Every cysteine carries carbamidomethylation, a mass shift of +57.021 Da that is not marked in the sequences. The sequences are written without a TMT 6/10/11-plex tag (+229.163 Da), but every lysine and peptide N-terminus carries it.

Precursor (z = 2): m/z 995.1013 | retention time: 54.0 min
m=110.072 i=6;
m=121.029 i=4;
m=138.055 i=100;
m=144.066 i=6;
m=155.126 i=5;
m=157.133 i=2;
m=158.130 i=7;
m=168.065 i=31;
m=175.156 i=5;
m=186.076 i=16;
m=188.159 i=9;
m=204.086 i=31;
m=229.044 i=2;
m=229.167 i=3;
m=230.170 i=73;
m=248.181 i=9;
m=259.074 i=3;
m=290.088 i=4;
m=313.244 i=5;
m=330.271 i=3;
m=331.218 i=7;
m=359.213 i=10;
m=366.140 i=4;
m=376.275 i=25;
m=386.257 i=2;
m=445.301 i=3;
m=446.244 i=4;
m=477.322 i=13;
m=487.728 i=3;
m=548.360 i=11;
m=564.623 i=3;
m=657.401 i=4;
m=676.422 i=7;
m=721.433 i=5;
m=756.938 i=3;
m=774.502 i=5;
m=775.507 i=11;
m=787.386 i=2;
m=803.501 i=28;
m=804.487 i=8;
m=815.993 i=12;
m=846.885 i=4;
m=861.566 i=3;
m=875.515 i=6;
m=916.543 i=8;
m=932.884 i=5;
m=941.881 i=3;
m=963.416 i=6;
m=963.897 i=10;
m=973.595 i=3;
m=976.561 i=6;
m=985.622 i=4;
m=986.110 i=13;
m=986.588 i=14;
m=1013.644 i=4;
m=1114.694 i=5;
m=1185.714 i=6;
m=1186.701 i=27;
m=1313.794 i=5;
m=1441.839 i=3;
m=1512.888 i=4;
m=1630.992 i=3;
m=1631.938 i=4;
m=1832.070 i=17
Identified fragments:
230.170,cleaved tag
803.501,b3
1186.701,y9
376.275,y1
986.588,parent-NH3^2
986.110,parent-H2O^2
477.322,y2
815.993,y11^2
548.360,y3
775.507,a3
359.213,b1
804.487,y5
331.218,a1
676.422,y4
976.561,y7
875.515,y6
1185.714,b7
1114.694,b6
721.433,b9^2
1313.794,b8
1013.644,b5
446.244,b2
657.401,b8^2
1512.888,b10
1441.839,b9
756.938,b10^2
1630.992,y11
First choice: ESKPLTAQQATK [confident]
Precursor error: +0.3 ppm | Matched intensity: 48% | Backbone bonds with an ion: 10 of 11 | Organism: Bos taurus | Measured neutral mass: 1988.188 Da

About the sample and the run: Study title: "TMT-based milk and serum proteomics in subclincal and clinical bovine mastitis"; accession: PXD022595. The sample was taken from Bos taurus. Sample conditions: material: serum. Proteins were subjected to digestion with trypsin. MS used: Q Exactive.